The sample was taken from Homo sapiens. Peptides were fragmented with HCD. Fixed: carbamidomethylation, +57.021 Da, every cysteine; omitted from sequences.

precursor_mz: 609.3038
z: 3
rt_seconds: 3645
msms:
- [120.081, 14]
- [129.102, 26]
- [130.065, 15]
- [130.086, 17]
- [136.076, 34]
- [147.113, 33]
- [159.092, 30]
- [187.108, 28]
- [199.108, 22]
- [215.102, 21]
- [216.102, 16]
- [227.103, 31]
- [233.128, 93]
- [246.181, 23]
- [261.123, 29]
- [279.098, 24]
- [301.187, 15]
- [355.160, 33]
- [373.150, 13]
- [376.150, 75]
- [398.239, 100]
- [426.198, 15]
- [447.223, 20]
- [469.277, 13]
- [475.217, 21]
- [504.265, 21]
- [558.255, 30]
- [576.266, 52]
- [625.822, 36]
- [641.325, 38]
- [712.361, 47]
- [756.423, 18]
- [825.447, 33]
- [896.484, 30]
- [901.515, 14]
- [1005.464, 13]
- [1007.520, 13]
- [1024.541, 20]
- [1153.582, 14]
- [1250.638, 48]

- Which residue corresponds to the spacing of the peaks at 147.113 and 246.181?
  The gap comes to 99.068. The residue that fits is valine (V), residue mass 99.068.

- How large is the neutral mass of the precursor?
  (m/z − 1.00728) × 3 = 1824.890 Da.

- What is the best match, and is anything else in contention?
  PYDVTPEQALAHEEVK 99%

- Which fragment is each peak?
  {"y1-H2O": 129.102, "y1-NH3": 130.086, "imm(Y)": 136.076, "y1": 147.113, "int. DV-CO": 187.108, "int. TP": 199.108, "int. DV": 215.102, "int. PE": 227.103, "a2": 233.128, "y2": 246.181, "b2": 261.123, "int. YD": 279.098, "int. PEQ": 355.160, "b3": 376.150, "int. PEQA": 426.198, "a4": 447.223, "b4": 475.217, "y4": 504.265, "b5-H2O": 558.255, "b5": 576.266, "y11^2+": 625.822, "y5": 641.325, "y6": 712.361, "y7": 825.447, "y8": 896.484, "y9-NH3": 1007.520, "y9": 1024.541, "y10": 1153.582, "y11": 1250.638}

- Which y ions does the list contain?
  y1, y2, y4, y5, y6, y7, y8, y9, y10 and y11.

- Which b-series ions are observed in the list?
  b2, b3, b4 and b5.

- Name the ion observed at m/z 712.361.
  m/z 712.361 is due to y6, that is, the last 6 residues (AHEEVK), charge 1+.

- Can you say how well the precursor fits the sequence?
  Error +0.1 ppm vs. calculated m/z 609.3037.